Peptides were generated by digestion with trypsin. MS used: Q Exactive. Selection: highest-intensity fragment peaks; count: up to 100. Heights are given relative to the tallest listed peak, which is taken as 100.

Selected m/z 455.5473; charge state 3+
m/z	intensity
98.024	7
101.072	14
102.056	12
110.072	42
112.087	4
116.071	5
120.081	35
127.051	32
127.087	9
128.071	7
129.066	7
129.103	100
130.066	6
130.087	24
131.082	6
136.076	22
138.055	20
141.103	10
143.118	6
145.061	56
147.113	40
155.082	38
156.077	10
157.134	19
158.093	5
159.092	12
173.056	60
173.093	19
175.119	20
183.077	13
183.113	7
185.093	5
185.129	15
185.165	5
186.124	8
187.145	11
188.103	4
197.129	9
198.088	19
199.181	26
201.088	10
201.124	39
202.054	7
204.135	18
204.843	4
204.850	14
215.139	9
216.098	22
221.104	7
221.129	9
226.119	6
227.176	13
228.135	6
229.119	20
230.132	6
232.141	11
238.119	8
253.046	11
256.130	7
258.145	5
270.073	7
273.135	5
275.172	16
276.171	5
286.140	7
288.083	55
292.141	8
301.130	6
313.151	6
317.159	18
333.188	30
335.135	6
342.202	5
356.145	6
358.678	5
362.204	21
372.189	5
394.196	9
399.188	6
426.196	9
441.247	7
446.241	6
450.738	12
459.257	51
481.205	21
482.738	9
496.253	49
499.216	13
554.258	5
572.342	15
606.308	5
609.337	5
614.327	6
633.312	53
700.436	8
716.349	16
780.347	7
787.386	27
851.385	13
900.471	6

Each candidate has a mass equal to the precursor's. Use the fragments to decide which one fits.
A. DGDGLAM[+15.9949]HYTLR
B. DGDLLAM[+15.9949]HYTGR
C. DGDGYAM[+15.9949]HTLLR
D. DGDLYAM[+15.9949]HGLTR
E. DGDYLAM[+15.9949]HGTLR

B (DGDLLAM[+15.9949]HYTGR). How many b and y ions does each candidate match? 3 for A, 12 for B, 3 for C, 5 for D and 3 for E.

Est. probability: 0.99
Interpreted peaks:
mz,ion
110.07,imm H
112.09,imm R-NH3
136.08,imm Y
145.06,a2
158.09,y1-NH3
173.06,b2
175.12,y1
232.14,y2
270.07,b3-H2O
286.14,int. GDL
288.08,b3
317.16,y5++
333.19,y3
342.20,int. DLL
394.20,y7-CH4SO++
426.20,y7++
450.74,y8-CH4SO++
482.74,y8++
496.25,y4
633.31,y5
716.35,y6-CH4SO
780.35,y6
787.39,y7-CH4SO
851.39,y7
900.47,y8-CH4SO
Likely co-fragmented peptide: EATNTFKLPSAGK [z=3] - y1 147.11, b2 201.09, y2 204.14, y3 275.17, y4 362.20, y5 459.26, y6 572.34, y7 700.44